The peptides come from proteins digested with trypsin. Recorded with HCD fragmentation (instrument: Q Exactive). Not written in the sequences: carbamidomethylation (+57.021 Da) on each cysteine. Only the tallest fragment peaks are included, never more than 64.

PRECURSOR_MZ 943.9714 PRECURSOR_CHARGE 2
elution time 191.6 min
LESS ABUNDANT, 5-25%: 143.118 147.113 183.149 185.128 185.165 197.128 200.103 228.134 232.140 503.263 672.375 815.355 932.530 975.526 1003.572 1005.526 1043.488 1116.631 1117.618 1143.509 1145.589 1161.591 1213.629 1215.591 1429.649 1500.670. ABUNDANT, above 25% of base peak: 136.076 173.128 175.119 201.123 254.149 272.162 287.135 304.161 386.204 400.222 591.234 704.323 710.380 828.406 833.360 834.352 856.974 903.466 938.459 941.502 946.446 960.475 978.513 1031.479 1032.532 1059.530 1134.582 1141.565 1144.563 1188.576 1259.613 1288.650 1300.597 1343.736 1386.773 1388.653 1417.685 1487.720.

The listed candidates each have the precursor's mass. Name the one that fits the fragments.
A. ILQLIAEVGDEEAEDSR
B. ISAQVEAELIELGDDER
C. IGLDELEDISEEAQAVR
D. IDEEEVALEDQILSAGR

B, i.e. ISAQVEAELIELGDDER. Number of matched b and y ions: 1 for A, 16 for B, 1 for C and 3 for D.

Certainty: confident
Fragment matches: {"175.119": "y1", "304.161": "y2", "591.234": "y5", "704.323": "y6", "833.360": "y7", "946.446": "y8", "1059.530": "y9", "1188.576": "y10", "1259.613": "y11", "1388.653": "y12", "1487.720": "y13", "201.123": "b2", "272.162": "b3", "400.222": "b4", "828.406": "b8", "941.502": "b9", "287.135": "y2-NH3", "815.355": "y7-H2O", "254.149": "b3-H2O", "173.128": "a2", "200.103": "int(AQ)", "228.134": "int(QV)", "386.204": "int(SAQV)"}